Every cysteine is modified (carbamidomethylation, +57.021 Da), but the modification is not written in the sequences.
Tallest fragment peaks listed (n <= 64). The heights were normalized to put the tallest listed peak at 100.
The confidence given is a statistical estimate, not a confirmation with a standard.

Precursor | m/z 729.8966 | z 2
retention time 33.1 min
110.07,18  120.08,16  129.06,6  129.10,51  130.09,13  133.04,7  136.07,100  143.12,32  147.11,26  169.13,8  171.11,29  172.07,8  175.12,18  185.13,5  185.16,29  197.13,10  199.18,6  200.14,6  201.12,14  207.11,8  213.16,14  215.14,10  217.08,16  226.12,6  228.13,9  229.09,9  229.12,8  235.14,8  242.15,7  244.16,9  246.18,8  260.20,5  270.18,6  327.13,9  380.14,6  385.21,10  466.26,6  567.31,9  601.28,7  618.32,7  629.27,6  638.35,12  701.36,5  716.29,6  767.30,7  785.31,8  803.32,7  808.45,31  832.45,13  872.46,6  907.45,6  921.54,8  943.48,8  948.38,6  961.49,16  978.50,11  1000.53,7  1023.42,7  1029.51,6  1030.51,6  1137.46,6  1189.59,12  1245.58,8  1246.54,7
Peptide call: GIVDIETLQQTNK
Confidence: 99%
Formula: C62H107N17O23 | Calculated monoisotopic mass: 1457.7726 Da | Matched intensity: 28% | Bonds covered: 7 of 12 | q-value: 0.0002
Peak annotations: 129.10 y1-H2O | 143.12 a2 | 171.11 b2 | 147.11 y1 | 961.49 y8 | 832.45 y7 | 130.09 y1-NH3 | 1189.59 y10 | 385.21 b4 | 943.48 y8-H2O | 618.32 y5 | 270.18 b3
Probably co-isolated: EAAHGYSSYGNQIGLATGYVK (3+), giving 246.18 y2 | 466.26 y4 | 567.31 y5 | 629.27 b6 | 638.35 y6 | 716.29 b7 | 803.32 b8 | 808.45 y8 | 1023.42 b10

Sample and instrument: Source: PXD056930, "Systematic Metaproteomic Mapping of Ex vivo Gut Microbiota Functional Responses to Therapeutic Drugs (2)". The study tests how 312 therapeutic compounds affect the metaproteomes of six ex vivo cultured human gut microbiota, looking at functional redundancy and antimicrobial resistance proteins. This deposit holds two label-free runs from the drug-screen plates. Sample conditions: organism: human gut metagenome; material: feces (ex vivo cultured gut microbiota). Protease: trypsin. The peptide ions were fragmented by HCD; the mass spectrometer was Orbitrap Exploris 480.